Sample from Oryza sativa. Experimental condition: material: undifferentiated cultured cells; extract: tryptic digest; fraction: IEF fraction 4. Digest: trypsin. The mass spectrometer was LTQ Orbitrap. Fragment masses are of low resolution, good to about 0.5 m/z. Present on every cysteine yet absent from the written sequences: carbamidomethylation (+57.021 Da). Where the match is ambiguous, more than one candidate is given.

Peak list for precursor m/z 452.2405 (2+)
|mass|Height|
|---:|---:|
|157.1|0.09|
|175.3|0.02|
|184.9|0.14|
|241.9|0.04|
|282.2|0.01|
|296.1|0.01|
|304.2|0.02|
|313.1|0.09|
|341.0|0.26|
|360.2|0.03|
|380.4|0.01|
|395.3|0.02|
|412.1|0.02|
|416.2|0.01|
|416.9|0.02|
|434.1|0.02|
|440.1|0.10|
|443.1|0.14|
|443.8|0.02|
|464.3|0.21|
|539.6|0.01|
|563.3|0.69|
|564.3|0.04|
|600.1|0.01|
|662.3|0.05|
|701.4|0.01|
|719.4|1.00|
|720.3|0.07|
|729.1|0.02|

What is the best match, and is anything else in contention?
AIGVVCER, probability 0.99

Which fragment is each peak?
* 157.1 = a2
* 184.9 = b2
* 241.9 = b3
* 313.1 = a4
* 341.0 = b4
* 360.2 = y6++
* 412.1 = a5
* 416.9 = y7++
* 440.1 = b5
* 443.1 = prec-H2O++
* 464.3 = y3
* 563.3 = y4
* 564.3 = y4 iso1
* 662.3 = y5
* 719.4 = y6
* 720.3 = y6 iso1
* 729.1 = b7

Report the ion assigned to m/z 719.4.
The annotation at m/z 719.4 is y6, which stands for the last 6 residues (GVVCER), charge 1+.

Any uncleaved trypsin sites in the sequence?
Missed cleavages: none.

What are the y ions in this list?
y3, y4, y5, y6 and y7.

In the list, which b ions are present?
b2, b3, b4, b5 and b7.